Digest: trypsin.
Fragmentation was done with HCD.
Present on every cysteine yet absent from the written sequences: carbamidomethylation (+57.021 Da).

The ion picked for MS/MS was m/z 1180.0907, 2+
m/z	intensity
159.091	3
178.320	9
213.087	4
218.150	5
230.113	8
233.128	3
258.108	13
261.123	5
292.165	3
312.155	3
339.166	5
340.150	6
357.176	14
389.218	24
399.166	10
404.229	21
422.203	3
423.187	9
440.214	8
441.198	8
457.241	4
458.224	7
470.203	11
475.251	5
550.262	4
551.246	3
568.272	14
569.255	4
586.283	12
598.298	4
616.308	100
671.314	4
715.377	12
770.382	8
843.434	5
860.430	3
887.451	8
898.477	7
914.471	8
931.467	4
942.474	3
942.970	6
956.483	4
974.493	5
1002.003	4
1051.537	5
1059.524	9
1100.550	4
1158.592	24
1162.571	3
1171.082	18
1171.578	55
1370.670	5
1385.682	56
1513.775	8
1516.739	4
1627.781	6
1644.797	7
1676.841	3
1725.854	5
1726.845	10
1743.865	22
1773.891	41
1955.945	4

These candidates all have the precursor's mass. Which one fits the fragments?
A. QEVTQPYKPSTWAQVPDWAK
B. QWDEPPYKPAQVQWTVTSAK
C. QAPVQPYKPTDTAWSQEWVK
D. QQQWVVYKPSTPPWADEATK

A
The b and y ion matches total 23 for A, 1 for B, 0 for C and 2 for D.

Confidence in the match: 99%
Labelled peaks: y2 at 218.150, y3 at 404.229, y5 at 616.308, y6 at 715.377, y7 at 843.434, y8 at 914.471, y9 at 1100.550, y12 at 1385.682, y13 at 1513.775, y14 at 1676.841, y15 at 1773.891, y15(2+) at 887.451, y17(2+) at 1002.003, y18(2+) at 1051.537, b2 at 258.108, b3 at 357.176, b4 at 458.224, b5 at 586.283, b8 at 974.493, b13 at 1516.739, b14 at 1644.797, b15 at 1743.865, b17 at 1955.945, y5-H2O at 598.298, y16-H2O(2+) at 942.474, y16-NH3(2+) at 942.970, b3-H2O at 339.166, b3-NH3 at 340.150, b4-H2O at 440.214, b4-NH3 at 441.198, b5-H2O at 568.272, b5-NH3 at 569.255, b8-H2O at 956.483, b14-NH3 at 1627.781, b15-H2O at 1725.854, b15-NH3 at 1726.845, a2 at 230.113, p-H2O(2+) at 1171.082, p-NH3(2+) at 1171.578, internal-PD at 213.087, internal-PY-CO at 233.128, internal-PY at 261.123, internal-YK at 292.165, internal-VPD at 312.155, internal-PYK at 389.218, internal-PDW at 399.166, internal-PDWA at 470.203, internal-PSTWAQ at 671.314, immonium W at 159.091